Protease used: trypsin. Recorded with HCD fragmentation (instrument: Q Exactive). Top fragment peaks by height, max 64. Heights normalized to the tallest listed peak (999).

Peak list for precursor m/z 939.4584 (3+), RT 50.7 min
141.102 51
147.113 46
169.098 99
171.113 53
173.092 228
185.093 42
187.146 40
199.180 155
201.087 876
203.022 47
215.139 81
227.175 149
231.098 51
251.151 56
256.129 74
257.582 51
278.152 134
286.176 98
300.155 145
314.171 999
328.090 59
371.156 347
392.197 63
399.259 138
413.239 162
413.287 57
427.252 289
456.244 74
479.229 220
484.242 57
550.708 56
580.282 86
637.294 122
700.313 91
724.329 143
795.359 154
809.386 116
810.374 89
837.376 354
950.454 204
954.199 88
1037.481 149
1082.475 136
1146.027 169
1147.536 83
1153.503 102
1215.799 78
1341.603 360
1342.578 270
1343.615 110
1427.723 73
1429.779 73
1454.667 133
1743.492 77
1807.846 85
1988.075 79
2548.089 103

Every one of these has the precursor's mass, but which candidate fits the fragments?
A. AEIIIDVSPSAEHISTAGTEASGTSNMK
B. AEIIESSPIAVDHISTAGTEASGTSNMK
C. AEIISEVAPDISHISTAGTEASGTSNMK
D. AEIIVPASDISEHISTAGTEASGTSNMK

Selected: D, AEIIVPASDISEHISTAGTEASGTSNMK. b and y ions with a match: 15 for A, 15 for B, 15 for C and 17 for D.

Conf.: confident
Interpreted peaks: 141.102 int. PA-28, 147.113 y1, 169.098 int. PA, 173.092 a2, 199.180 int. II-28, 201.087 b2, 227.175 int. II, 231.098 int. TE, 251.151 int. HI, 256.129 int. PAS, 278.152 y2, 286.176 a3, 314.171 b3, 371.156 int. PASD, 392.197 y3, 399.259 a4, 427.252 b4, 479.229 y4, 484.242 int. PASDI, 580.282 y5, 637.294 y6, 724.329 y7, 795.359 y8, 1082.475 y11, 1146.027 y23(2+), 1153.503 y12, 1341.603 y14, 1454.667 y15, 1807.846 y18